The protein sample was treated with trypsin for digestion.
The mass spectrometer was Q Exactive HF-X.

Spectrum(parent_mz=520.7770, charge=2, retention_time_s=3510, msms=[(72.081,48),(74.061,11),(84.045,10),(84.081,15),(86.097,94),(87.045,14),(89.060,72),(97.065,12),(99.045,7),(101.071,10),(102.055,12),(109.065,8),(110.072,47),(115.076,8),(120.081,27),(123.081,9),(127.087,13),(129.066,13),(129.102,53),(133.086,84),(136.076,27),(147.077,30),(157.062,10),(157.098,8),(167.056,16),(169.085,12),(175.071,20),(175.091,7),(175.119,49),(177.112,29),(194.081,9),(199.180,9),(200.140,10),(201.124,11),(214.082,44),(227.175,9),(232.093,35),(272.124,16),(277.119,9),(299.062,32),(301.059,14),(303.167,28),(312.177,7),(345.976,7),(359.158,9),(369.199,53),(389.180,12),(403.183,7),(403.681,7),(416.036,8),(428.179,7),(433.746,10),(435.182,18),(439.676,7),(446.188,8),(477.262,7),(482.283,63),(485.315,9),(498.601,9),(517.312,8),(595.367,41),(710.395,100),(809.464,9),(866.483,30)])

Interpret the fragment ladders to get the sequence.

The precursor sits at m/z 520.7770 with charge 2+, so the neutral mass is 1039.539 Da.

y-ion series, C-terminus onward, starting at 19.018 (water plus a proton):
y1 175.119: +156.101 = R
y2 312.177: +137.058 = H
y3 369.199: +57.022 = G
y4 482.283: +113.084 = L/I
y5 595.367: +113.084 = L/I
y6 710.395: +115.028 = D
y7 809.464: +99.069 = V
y8 866.483: +57.019 = G
Subtracting the last y ion from MH+: 174.06 = tentatively A + C, or S + S, order unknown

The b-ion series, read from the N-terminus, with a start of 1.007 (one proton):
b2 175.071: +174.064 = tentatively A + C, or S + S, order unknown
b3 232.093: +57.022 = G
b5 446.188: +214.095 = tentatively D + V, order unknown

Reading, N- to C-terminus: {174.064}GVDLLGHR (unresolved stretches are given as masses). L is written for L/I.

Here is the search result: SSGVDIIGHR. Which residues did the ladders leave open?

The gap of 174.064 is SS, calculated 174.064.
The whole peptide comes to 1039.541 Da, against 1039.539 measured.

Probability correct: 99%
Explained peaks: 710.40: y6; 86.10: immonium L/I; 482.28: y4; 369.20: y3; 129.10: int(GV-CO); 175.12: y1; 72.08: immonium V; 110.07: immonium H; 214.08: b3-H2O; 595.37: y5; 232.09: b3; 147.08: a2; 866.48: y8; 175.07: b2; 272.12: int(GVD); 433.75: y8++; 157.06: b2-H2O; 359.16: int(SGVD); 809.46: y7; 227.18: int(II); 199.18: int(II-CO); 446.19: b5; 157.10: int(GV); 312.18: y2; 477.26: y9++; 428.18: b5-H2O